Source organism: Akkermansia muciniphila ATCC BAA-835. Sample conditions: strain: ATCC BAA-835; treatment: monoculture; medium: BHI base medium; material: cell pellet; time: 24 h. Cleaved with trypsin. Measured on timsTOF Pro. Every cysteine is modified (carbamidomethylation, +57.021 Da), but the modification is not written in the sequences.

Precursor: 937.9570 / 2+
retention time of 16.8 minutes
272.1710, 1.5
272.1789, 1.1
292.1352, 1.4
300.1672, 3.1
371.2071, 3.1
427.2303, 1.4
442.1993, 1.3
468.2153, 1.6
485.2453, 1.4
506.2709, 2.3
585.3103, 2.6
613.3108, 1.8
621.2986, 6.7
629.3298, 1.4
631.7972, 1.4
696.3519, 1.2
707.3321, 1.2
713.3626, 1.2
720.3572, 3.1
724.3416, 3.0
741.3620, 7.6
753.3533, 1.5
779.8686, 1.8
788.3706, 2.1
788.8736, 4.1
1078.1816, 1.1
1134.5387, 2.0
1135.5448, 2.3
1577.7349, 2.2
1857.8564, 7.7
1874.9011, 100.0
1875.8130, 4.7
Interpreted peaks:
a2+: 272.1789
b2+: 300.1672
b3+: 371.2071
b4-NH3+: 468.2153
b4+: 485.2453
y4+: 506.2709
a6+: 585.3103
b6+: 613.3108
y5+: 621.2986
y11++: 631.7972
a7+: 713.3626
y6+: 720.3572
b7-NH3+: 724.3416
b7+: 741.3620
y15-NH3++: 779.8686
y15++: 788.3706
y10+: 1134.5387
y10+ isotope: 1135.5448
parent+: 1874.9011
Peptide: WLANGAQPSETVN(+0.98)SMIR
Match confidence: confident
Modified residues: deamidation on N13; Chemical formula: C80H127N23O27S; Calculated monoisotopic mass: 1873.8992 Da; Precursor mass error: +0.1 ppm; Explained intensity: 83%; Backbone bonds with an ion: 8 of 16; Protein match: Small ribosomal subunit protein bS16 (rpsP, B2UMG5); Location: 59-75; Observed mass: 1873.899 Da; Residues the ladder does not order: W1-L2, G5-A6, P8-T11, S14-R17